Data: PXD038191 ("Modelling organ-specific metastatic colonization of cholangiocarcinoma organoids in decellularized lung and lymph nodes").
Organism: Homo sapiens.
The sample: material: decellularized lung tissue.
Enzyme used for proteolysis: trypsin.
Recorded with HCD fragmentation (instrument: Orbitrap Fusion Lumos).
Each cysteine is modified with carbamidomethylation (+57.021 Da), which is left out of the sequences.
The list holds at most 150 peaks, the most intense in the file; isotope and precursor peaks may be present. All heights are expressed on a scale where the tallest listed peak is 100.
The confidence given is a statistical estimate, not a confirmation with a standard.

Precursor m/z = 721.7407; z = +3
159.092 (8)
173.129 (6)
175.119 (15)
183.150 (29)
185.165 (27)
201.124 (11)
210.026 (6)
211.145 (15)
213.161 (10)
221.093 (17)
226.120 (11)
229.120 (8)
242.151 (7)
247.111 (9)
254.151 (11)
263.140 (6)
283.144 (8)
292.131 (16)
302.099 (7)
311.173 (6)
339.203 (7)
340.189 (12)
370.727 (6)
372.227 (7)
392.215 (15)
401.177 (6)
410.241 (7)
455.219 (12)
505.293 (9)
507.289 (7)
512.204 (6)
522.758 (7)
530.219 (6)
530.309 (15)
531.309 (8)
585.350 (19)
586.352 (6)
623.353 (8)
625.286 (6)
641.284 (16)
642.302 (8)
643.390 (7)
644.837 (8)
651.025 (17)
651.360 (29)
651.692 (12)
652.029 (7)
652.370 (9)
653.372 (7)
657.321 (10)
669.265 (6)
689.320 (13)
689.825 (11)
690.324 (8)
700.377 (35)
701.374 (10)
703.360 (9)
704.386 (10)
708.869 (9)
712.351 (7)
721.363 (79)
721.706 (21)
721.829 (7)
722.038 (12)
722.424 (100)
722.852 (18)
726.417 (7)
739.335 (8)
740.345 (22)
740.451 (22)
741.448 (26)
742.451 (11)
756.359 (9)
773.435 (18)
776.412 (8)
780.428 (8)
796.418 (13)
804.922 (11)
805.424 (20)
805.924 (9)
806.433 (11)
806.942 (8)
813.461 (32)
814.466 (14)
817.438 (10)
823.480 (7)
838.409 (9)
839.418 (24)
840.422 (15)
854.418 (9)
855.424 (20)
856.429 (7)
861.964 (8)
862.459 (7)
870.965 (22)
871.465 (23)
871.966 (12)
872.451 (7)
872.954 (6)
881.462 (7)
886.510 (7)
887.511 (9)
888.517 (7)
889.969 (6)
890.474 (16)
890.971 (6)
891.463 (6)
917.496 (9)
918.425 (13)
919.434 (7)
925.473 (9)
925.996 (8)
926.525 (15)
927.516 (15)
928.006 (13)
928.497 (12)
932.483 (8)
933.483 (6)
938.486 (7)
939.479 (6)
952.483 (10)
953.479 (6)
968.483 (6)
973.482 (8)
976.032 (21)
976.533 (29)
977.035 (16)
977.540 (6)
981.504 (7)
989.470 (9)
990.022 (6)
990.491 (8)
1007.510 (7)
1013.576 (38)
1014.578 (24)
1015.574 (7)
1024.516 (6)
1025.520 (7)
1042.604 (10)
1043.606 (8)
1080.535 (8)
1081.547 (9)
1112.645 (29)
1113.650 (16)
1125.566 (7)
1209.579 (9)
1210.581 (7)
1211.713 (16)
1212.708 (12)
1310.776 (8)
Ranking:
  IVPLEN(+0.98)GEVVVSLIN(+0.98)GRPGAK, 90%
Explained intensity: 32%
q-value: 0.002
Taxon: Homo sapiens
Measured neutral mass: 2162.200 Da
Residues whose order the peaks leave open: I1-V2, P3-L4, E5-E8, S12-L13, G16-R17, P18-K21
Identified fragments: 185.165 a2; 201.124 y2-NH3; 213.161 b2; 226.120 int PGA; 302.099 int EN(+0.98)G; 340.189 int PLE; 372.227 y4; 455.219 int PLEN(+0.98); 507.289 y10++; 585.350 y6; 586.352 y6 iso1; 641.284 int PLEN(+0.98)GE; 651.025 y19+++; 651.360 y19+++ iso1; 651.692 y19+++ iso2; 652.029 y19+++ iso3; 700.377 y7; 701.374 y7 iso1; 813.461 y8; 814.466 y8 iso1; 861.964 y17-H2O++; 862.459 y17-H2O++ iso1; 870.965 y17++; 871.465 y17++ iso1; 871.966 y17++ iso2; 976.032 y19++; 976.533 y19++ iso1; 977.035 y19++ iso2; 977.540 y19++ iso3; 1013.576 y10; 1014.578 y10 iso1; 1015.574 y10 iso2; 1112.645 y11; 1113.650 y11 iso1; 1211.713 y12; 1212.708 y12 iso1; 1310.776 y13